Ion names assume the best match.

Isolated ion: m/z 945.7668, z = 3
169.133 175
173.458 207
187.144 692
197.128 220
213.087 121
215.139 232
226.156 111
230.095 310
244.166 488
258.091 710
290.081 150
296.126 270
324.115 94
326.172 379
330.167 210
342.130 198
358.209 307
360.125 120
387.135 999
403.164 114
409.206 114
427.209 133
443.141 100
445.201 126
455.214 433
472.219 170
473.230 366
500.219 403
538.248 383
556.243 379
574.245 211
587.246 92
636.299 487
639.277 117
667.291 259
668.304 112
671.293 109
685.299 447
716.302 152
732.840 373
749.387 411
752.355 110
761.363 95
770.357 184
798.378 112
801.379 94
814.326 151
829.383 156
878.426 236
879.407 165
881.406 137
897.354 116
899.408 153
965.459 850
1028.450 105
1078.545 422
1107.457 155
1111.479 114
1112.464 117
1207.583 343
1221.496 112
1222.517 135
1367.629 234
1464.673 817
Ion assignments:
187.14 a2
197.13 b2-H2O
215.14 b2
226.16 y2-H2O
230.10 int. PC(cam)-CO
244.17 y2
258.09 int. PC(cam)
290.08 int. C(cam)E
326.17 int. EPV
330.17 b3
342.13 int. DEP
358.21 y3
387.14 int. PC(cam)E
403.16 int. C(cam)EI
445.20 b4
455.21 int. EPVE
473.23 y4
500.22 int. EIPC(cam)
574.25 b5
636.30 y5
671.29 b6
732.84 y12++
749.39 y6
752.36 b7-H2O
770.36 b7
878.43 y7
899.41 b8
965.46 y8
1028.45 b9
1078.55 y9
1111.48 b10-H2O
1207.58 y10
1367.63 y11
1464.67 y12
Possible identities:
#1 TIDDEPVEETEIPC(cam)EISELYDNPK (confident, 99%)
Calculated mass: 2834.2692 Da
Matched intensity: 70%
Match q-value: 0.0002
Observed mass: 2834.279 Da

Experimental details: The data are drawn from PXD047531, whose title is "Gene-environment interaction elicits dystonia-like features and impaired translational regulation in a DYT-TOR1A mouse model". This one is from Mus musculus. Sample details: material: cerebral cortex; treatment: naive (no nerve injury); fraction: 5. For digestion, trypsin was used. Setup: Orbitrap Fusion, HCD.